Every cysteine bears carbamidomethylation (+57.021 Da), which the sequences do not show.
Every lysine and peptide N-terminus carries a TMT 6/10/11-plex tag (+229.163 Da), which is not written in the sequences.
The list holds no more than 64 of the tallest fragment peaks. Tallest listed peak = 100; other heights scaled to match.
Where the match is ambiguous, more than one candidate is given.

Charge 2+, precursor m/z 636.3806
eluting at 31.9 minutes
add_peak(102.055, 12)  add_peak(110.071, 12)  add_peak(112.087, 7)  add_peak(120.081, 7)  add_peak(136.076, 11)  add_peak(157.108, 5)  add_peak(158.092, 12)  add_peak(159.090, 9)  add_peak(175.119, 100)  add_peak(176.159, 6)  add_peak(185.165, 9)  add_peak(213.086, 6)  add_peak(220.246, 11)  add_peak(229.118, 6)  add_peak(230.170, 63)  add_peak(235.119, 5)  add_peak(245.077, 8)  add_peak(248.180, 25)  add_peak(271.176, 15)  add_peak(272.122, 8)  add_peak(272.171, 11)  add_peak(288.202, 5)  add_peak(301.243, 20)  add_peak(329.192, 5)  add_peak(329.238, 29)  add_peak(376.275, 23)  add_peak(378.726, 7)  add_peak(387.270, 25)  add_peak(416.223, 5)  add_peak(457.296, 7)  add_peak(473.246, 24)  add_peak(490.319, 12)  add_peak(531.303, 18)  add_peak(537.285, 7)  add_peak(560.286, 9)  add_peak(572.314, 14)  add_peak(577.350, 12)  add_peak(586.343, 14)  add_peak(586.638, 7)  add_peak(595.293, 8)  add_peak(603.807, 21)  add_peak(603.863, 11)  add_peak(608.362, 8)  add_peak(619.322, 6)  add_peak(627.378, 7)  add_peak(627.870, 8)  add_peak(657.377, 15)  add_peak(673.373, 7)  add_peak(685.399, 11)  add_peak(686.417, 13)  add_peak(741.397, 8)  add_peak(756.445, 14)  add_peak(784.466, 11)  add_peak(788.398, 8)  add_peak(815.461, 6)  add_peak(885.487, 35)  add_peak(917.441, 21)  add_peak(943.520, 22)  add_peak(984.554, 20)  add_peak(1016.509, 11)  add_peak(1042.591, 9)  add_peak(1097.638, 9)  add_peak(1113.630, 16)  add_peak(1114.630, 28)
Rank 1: VQEAVEVIR - confident, 99%
Monoisotopic mass: 1270.7448 Da; Explained intensity: 51%; Cleavages seen: 8 of 8; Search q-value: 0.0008
Ion assignments:
* 102.06 = immonium E
* 112.09 = immonium R-NH3
* 157.11 = y1-H2O
* 158.09 = y1-NH3
* 175.12 = y1
* 229.12 = internal-VE
* 230.17 = whole tag
* 271.18 = y2-NH3
* 288.20 = y2
* 301.24 = a1
* 329.24 = b1
* 387.27 = y3
* 457.30 = b2
* 586.34 = b3
* 627.38 = prec-H2O^2
* 627.87 = prec-NH3^2
* 657.38 = b4
* 686.42 = y6
* 756.45 = b5
* 815.46 = y7
* 885.49 = b6
* 943.52 = y8
* 984.55 = b7
* 1097.64 = b8

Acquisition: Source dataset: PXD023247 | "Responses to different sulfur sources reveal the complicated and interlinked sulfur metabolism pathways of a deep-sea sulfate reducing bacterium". Sample species: Oceanidesulfovibrio marinus. For digestion, trypsin was used. Setup: Q Exactive Plus, HCD.